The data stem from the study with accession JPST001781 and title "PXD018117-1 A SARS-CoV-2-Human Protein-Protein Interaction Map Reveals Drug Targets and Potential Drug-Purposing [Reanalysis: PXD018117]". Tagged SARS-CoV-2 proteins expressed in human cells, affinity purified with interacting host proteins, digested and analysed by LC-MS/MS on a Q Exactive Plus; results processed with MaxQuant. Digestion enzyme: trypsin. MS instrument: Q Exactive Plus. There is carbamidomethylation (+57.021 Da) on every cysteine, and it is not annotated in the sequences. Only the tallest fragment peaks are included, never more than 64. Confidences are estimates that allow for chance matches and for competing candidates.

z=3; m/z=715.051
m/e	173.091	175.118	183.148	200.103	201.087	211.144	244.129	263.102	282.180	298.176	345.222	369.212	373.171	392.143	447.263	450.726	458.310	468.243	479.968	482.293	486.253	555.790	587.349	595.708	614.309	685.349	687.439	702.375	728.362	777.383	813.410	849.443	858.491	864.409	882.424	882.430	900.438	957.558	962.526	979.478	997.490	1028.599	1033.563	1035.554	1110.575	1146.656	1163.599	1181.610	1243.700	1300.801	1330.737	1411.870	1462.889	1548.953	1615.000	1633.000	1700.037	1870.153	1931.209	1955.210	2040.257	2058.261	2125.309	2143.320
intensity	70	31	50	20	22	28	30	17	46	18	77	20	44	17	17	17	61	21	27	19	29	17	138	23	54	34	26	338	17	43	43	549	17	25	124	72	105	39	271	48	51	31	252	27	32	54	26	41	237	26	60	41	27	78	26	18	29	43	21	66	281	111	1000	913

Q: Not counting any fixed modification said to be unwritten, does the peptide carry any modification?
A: None.

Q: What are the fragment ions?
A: 175.12: y1, 345.22: y3, 458.31: y4, 587.35: y5, 702.38: y6, 849.44: y7, 962.53: y8, 1033.56: y9, 1146.66: y10, 1243.70: y11, 1330.74: y12, 173.09: b2, 244.13: b3, 373.17: b4, 486.25: b5, 614.31: b6, 685.35: b7, 813.41: b8, 900.44: b9, 997.49: b10, 1110.58: b11, 1181.61: b12, 468.24: b5-H2O, 882.43: b9-H2O, 979.48: b10-H2O, 1163.60: b12-H2O, 183.15: int. PL-CO, 200.10: int. QA, 201.09: int. AE, 211.14: int. PL, 263.10: int. FD, 282.18: int. PLA, 298.18: int. SPL, 369.21: int. SPLA, 392.14: int. FDE

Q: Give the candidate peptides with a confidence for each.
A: TAAELQAQSPLALFDELGLR (0.99)

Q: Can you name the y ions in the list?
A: y1, y3, y4, y5, y6, y7, y8, y9, y10, y11 and y12.

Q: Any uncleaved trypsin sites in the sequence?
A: No, none.